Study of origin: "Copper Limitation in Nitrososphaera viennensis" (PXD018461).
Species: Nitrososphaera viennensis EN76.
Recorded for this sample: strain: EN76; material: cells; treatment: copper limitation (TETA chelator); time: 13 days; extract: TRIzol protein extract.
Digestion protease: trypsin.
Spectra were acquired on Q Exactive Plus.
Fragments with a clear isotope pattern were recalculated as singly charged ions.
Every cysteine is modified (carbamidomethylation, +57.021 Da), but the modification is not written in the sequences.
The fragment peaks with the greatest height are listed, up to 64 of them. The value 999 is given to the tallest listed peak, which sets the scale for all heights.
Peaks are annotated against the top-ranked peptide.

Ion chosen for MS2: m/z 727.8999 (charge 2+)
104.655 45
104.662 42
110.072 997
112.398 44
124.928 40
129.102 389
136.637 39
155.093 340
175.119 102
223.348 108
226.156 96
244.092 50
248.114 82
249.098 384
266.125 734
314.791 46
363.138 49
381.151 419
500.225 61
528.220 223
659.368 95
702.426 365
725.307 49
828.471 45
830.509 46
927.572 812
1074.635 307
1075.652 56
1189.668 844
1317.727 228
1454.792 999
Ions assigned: immonium H (110.072); y(1) (175.119); int(PK) (226.156); int(QD) (244.092); b(2)-H2O (248.114); b(2)-NH3 (249.098); b(2) (266.125); b(3)-H2O (363.138); b(3) (381.151); a(4) (500.225); b(4) (528.220); y(11)++ (659.368); y(6) (702.426); y(8) (927.572); y(9) (1074.635); y(10) (1189.668); y(11) (1317.727); prec (1454.792)
Sequences that fit:
  HQDFPKPGILFR 99%
Elemental formula: C69H103N19O16; Backbone bonds with an ion: 6 of 11; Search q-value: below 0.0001; Protein: Adenine phosphoribosyltransferase (apt, A0A060HL96); Neutral mass: 1453.785 Da